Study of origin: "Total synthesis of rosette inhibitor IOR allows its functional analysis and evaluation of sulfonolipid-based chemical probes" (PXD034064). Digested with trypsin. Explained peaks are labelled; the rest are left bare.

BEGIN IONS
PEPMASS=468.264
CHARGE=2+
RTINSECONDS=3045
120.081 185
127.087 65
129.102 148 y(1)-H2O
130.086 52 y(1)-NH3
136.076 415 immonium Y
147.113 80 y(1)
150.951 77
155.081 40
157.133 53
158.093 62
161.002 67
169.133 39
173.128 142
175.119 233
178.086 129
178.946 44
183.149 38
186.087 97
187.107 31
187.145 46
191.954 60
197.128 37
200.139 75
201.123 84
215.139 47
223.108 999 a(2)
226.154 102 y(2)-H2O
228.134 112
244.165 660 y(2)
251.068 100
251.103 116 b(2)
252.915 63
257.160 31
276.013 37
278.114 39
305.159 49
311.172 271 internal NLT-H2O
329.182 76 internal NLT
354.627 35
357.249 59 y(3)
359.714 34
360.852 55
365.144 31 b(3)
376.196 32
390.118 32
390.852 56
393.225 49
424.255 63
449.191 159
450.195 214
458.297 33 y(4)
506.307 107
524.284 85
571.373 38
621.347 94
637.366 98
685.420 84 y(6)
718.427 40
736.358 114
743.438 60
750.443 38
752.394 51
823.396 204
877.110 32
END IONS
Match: SYNLTIPK 0.99
Modifications: none; Theoretical neutral mass: 934.5124 Da; Intensity explained: 45%; Cleavages seen: 6 of 7; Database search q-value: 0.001; Precursor neutral mass: 934.513 Da; Stretches of unproven order: S1-Y2